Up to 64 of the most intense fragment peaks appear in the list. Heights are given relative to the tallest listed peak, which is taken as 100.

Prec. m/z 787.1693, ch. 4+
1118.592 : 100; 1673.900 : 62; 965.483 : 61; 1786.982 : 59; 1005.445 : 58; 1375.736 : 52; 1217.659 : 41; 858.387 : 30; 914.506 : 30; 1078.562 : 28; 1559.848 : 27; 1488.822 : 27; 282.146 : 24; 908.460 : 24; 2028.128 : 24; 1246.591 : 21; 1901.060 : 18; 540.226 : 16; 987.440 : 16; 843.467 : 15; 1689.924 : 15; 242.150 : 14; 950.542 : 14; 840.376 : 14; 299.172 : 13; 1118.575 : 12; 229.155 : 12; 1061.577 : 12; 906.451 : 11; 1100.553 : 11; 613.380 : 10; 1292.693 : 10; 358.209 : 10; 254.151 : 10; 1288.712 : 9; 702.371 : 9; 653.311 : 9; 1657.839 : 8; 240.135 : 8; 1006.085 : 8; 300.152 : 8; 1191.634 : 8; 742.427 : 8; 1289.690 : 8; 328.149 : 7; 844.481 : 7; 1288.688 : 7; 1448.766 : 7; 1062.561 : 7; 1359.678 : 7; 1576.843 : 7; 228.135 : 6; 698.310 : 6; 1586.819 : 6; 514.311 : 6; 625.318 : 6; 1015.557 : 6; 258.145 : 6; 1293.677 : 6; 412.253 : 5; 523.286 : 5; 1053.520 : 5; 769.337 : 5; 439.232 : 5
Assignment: EKEEAEAAFIQLINALSAVGFATEVRPGGK
Posterior probability: 0.99
Monoisotopic mass: 3144.6455 Da | From protein: Plasma membrane channel protein (SMACR_00943, A0A8S8ZTD7) | Residues: 39-68 | Taxon: Sordaria macrospora | Order not shown by the fragments: E1-K2, E3-A8, P27-K30
Peaks accounted for:
1118.592  y11
1673.900  y17
1786.982  y18
1005.445  b9
1375.736  y14
1217.659  y12
858.387  b8
914.506  y9
1559.848  y16
1488.822  y15
2028.128  y20
1246.591  b11
987.440  b9-H2O
843.467  y8
242.150  int IQ
950.542  y19++
840.376  b8-H2O
299.172  int INA
1061.577  y10
613.380  y6
358.209  y4
1288.712  y13
1657.839  b15
240.135  b2-H2O
742.427  y7
1359.678  b12
228.135  int IN
698.310  b6-H2O
1586.819  b14
514.311  y5
258.145  b2
412.253  int LINA
769.337  b7-H2O

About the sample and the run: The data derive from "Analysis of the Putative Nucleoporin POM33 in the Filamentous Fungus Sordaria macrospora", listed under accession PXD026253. The sample derives from Sordaria macrospora. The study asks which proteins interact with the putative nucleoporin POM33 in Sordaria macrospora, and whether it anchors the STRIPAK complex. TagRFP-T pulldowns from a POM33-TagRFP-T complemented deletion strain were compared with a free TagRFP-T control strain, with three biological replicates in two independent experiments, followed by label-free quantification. Sample details: material: mycelium; medium: biomalt maize medium (BMM), liquid; time: 3 days growth; extract: anti-TagRFP-T pulldown, in-gel tryptic digest. Digestion was done with trypsin. Instrument for these spectra: Q Exactive HF. These are deconvoluted peaks, so an ion of higher charge, the precursor included, can appear at its 1+ m/z.